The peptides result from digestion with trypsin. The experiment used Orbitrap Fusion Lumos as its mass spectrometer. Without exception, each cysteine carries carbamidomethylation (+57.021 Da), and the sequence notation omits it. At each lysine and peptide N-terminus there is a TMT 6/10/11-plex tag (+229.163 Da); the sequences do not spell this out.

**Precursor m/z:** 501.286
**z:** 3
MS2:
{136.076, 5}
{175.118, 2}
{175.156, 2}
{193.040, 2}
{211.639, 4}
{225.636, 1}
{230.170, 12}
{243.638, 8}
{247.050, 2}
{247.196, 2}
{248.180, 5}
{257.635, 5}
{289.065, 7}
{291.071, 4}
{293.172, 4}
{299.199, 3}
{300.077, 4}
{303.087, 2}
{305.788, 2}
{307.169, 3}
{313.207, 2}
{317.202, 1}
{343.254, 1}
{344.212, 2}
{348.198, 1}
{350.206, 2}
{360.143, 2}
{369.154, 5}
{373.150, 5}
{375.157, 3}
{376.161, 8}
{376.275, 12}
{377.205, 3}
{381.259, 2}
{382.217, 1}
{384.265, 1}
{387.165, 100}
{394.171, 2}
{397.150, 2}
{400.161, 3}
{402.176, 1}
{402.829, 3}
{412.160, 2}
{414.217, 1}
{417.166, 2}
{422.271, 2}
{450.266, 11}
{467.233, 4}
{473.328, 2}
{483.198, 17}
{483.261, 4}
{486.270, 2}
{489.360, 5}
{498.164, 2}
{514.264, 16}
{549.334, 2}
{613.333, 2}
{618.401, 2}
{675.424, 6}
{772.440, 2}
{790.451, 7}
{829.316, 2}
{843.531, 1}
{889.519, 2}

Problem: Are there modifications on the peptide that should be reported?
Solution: Yes, report oxidation on M1.

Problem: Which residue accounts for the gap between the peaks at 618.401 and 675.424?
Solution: Observed 57.023, residue mass 57.021, matched to glycine (G).

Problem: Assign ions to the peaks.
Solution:
mz,ion
376.275,y1
489.360,y2
618.401,y3
675.424,y4
790.451,y5
889.519,y6
377.205,b1
514.264,b2
257.635,b2 2+
613.333,b3
307.169,b3 2+
414.217,b5 2+
772.440,y5-H2O
450.266,b2-CH4SO
549.334,b3-CH4SO
486.270,a2
230.170,whole tag

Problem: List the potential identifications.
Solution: {"M[Oxidation]HVVDGEIK": 0.99}